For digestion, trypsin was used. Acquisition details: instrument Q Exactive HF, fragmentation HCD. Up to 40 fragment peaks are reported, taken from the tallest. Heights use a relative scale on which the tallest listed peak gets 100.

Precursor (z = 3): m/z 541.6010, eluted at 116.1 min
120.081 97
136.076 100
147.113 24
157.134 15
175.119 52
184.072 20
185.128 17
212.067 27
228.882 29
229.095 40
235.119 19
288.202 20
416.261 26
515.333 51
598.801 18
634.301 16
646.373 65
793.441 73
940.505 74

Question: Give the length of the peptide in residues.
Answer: Peptide length = 13 residues.

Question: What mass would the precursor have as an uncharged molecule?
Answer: Taking the proton mass 1.00728 off the m/z and then multiplying by 3 gives 1621.781 Da.

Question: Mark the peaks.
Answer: 175.12 (y1 +R), 288.20 (y2 +L), 416.26 (y3 +Q), 515.33 (y4 +V), 646.37 (y5 +M), 793.44 (y6 +F), 940.51 (y7 +F), 229.10 (b2 +NN), 212.07 (b2-NH3), 235.12 (int(PH)), 120.08 (Imm-F), 136.08 (Imm-Y)

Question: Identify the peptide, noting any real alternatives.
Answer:
* NNYGPHFFMVQLR	0.99